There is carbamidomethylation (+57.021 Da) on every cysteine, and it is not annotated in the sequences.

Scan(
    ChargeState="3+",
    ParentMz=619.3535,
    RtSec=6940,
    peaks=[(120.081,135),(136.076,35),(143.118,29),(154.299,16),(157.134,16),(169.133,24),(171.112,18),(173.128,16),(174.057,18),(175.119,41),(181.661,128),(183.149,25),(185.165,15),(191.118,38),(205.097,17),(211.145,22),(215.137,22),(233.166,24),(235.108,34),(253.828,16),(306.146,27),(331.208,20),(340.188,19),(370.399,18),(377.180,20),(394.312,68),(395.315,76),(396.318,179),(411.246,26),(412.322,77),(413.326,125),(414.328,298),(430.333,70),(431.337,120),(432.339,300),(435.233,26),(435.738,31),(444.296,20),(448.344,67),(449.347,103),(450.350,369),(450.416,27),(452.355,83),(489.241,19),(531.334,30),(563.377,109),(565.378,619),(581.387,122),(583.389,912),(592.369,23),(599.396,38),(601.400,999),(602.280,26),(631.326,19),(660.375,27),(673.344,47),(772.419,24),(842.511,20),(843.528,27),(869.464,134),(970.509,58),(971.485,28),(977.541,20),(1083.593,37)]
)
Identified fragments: [(175.119, "y1"), (411.246, "y3"), (673.344, "y5"), (772.419, "y6"), (869.464, "y7"), (435.233, "y7^2"), (970.509, "y8"), (1083.593, "y9"), (171.112, "b2"), (660.375, "b7"), (143.118, "a2"), (120.081, "immonium F"), (136.076, "immonium Y")]
Best candidate: LGIAYAAILTPVFDVHR [90%]
Chemical formula: C88H138N22O22; Share of listed intensity explained: 10%; Backbone bonds with an ion: 9 of 16; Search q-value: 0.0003; Species: Mycobacterium tuberculosis; Measured neutral mass: 1855.039 Da

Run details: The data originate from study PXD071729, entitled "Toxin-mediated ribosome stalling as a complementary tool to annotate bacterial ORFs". Organism(s): Mycobacterium tuberculosis H37Rv. Cleaved with trypsin. Instrument: Orbitrap Eclipse.